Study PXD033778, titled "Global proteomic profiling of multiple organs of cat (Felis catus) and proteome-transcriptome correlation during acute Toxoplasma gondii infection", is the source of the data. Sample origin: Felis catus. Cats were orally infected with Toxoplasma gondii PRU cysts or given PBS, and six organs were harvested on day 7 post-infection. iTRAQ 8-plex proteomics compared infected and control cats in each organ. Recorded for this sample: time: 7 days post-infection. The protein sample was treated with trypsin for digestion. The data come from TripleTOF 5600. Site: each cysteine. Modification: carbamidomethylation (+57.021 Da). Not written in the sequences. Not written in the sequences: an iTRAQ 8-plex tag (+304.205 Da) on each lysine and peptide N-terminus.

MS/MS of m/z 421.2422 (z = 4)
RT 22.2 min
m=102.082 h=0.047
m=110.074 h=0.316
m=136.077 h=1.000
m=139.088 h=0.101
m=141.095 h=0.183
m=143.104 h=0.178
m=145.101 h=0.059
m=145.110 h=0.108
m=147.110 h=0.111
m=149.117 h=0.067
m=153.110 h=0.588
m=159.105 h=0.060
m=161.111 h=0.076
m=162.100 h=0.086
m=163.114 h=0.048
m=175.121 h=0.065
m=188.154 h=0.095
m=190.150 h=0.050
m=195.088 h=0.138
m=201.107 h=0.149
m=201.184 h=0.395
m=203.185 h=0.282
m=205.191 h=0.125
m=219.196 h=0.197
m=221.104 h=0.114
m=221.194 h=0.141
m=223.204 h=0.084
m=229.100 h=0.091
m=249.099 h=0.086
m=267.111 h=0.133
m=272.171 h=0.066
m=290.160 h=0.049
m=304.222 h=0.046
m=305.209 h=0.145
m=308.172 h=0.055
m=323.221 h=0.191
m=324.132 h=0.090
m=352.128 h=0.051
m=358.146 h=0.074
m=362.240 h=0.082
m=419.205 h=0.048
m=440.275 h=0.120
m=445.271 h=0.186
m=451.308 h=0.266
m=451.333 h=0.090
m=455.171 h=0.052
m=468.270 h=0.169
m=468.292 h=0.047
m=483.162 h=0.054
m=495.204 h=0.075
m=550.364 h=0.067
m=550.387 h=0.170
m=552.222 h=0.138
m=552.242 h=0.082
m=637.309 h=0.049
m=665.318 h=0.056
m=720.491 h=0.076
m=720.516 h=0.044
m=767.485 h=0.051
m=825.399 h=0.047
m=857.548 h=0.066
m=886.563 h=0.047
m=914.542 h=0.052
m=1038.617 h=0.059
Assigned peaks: 110.074 immonium H, 136.077 immonium Y, 305.209 tag ion, 308.172 internal HGI, 324.132 internal EHG, 440.275 a1+, 455.171 internal MEHG, 468.270 b1+, 495.204 internal PMEH, 550.387 y2+, 552.222 internal PMEHG, 720.491 y4+, 825.399 b4+, 857.548 y5+
Shortlist:
1) YPMEHGIVK: confident
Formula: C63[13C]14H124N18[15N]2O19S
Precursor mass error: -5.1 ppm
Backbone bonds with an ion: 4 of 8
Source protein: Actin related protein 1A (ACTR1A, A0ABI7XAL7)
Position in protein: 73-81
Species: Felis catus
Order not shown by the fragments: P2-E4, G6-I7, V8-K9